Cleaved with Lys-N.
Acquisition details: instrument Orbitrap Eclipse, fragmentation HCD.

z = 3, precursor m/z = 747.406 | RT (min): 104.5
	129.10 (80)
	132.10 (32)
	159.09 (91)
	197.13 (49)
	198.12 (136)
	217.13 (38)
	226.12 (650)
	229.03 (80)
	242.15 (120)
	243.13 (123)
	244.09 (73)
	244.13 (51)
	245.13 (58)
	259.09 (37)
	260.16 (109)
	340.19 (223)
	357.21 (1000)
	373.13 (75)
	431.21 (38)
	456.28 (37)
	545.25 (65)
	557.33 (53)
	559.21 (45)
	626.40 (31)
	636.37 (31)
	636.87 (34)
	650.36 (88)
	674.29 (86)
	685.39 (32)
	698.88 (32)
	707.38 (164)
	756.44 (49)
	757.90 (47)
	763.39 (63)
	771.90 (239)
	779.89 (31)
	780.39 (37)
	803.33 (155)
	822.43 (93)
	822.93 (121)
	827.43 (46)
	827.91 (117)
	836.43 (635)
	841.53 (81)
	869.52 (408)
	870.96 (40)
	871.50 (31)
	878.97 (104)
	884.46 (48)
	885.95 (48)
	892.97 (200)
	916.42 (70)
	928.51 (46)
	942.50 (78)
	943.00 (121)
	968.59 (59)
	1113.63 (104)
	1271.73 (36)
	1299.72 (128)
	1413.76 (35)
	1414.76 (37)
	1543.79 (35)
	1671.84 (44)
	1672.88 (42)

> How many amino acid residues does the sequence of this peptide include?
It contains 19 residues.

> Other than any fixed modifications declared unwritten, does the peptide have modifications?
No modification to report.

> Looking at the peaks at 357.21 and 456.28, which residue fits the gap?
Observed 99.07, residue mass 99.07, matched to valine (V).

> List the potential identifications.
KDTIARALPFWNEEIVPQI
Certainty: 99%

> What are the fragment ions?
y1 (132.10); imm(W) (159.09); internal VP (197.13); internal PF-CO (217.13); b2-H2O (226.12); y2-H2O (242.15); y2-NH3 (243.13); internal NE (244.09); b2 (244.13); internal PF (245.13); internal EE (259.09); y2 (260.16); y3-NH3 (340.19); y3 (357.21); internal NEE (373.13); internal PFW (431.21); y4 (456.28); internal PFWN (545.25); b10^2 (557.33); internal WNEE (559.21); b11^2 (650.36); internal PFWNE (674.29); b12-NH3^2 (698.88); b12^2 (707.38); b7 (756.44); b13-NH3^2 (763.39); b13^2 (771.90); internal PFWNEE (803.33); b14-H2O^2 (827.43); b14-NH3^2 (827.91); b14^2 (836.43); a8 (841.53); b8 (869.52); b15-NH3^2 (884.46); b15^2 (892.97); b16^2 (942.50); b16^2+i (943.00); b10 (1113.63); a11 (1271.73); b11 (1299.72); b12 (1413.76); b12+i (1414.76); b14 (1671.84)

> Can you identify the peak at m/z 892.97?
The identity of the m/z 892.97 peak is b15^2: the first 15 residues (KDTIARALPFWNEEI), charge 2+.

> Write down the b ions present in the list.
b2, b7, b8, b10, b11, b12, b13, b14, b15 and b16.